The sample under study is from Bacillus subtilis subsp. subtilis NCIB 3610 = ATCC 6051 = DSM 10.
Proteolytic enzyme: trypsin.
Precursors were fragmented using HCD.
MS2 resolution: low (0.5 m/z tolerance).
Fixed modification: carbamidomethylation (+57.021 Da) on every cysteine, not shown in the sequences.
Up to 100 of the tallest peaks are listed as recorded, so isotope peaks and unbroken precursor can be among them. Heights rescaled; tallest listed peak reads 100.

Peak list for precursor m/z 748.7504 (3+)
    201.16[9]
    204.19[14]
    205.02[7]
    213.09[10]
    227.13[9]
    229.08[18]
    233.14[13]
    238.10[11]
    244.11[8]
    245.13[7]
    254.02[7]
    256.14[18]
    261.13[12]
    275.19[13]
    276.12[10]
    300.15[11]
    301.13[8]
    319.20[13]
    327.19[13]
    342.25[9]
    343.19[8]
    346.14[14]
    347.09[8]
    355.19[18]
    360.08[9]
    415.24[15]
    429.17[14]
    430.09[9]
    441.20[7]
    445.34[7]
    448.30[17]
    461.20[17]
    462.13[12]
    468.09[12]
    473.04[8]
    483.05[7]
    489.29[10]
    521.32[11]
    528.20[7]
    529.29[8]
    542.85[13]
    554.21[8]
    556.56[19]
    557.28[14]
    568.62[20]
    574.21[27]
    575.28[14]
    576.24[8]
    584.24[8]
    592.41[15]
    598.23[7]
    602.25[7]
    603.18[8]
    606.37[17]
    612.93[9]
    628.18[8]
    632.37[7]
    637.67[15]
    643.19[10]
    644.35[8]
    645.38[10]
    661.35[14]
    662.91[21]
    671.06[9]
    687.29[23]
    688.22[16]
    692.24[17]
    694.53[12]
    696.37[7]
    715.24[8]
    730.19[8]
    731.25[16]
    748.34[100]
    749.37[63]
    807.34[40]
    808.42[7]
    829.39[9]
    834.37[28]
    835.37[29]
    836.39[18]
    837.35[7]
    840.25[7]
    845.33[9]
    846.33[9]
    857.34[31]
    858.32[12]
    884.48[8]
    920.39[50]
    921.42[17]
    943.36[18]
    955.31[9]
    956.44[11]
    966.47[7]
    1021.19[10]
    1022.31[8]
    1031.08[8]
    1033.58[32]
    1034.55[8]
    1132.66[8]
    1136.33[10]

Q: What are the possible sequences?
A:
  KFKQEPVPSAVILDMLETAK - 99%

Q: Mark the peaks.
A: y8 920.39, y7 807.34, y9 1033.58, b7 or y16^2+ 857.34, b12^2+ 662.91, b10^2+ 556.56, b11^2+ 606.37, y8 M+1 921.42, y6 692.24, y4 448.30, b7^2+ 429.17, b5 661.35, y3 319.20, y13^2+ 694.53, b9^2+ 521.32, y9 M+1 1034.55, y10 1132.66, y11^2+ 602.25, y7 M+1 808.42

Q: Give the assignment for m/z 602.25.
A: At m/z 602.25 the ion is y11^2+, which denotes the last 11 residues (AVILDMLETAK), charge 2+.

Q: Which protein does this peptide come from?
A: Putative NAD(P)H nitroreductase YfhC (yfhC, O31571), residues 25 to 44.

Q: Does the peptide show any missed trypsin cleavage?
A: Missed after K1 and K3; count 2.

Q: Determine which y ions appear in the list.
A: y3, y4, y6, y7, y8, y9, y10, y11 and y13.